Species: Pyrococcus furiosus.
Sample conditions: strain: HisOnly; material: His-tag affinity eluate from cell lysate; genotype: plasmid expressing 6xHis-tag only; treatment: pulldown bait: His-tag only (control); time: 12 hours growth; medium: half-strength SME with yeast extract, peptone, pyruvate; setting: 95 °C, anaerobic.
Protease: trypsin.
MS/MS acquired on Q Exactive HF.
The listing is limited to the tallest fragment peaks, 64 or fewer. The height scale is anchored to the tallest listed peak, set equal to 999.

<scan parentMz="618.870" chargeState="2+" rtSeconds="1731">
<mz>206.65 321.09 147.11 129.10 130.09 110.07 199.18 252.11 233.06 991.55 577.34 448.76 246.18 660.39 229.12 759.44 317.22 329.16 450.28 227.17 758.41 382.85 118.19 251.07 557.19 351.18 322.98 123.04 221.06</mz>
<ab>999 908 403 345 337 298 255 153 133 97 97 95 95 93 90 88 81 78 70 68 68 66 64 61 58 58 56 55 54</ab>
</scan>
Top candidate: LLNHVLTEAVK
Estimated confidence: 99%
Elemental formula: C56H97N15O16
Theoretical neutral mass: 1235.7238 Da
Intensity explained: 44%
Bond coverage: 6 of 10
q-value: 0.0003
Protein match: ORC1/DEAH AAA+ ATPase domain-containing protein (PF0128, Q8U4G0)
Residues: 285-295
Taxon: Pyrococcus furiosus
Neutral mass: 1235.725 Da
Order not fixed by the main ion series: H4-V5, L6-E8
Marked peaks: 147.11 y1; 246.18 y2; 317.22 y3; 660.39 y6; 448.76 y8^2; 227.17 b2; 577.34 b5; 991.55 b9; 129.10 y1-H2O; 130.09 y1-NH3; 199.18 a2; 351.18 int(NHV); 110.07 imm(H)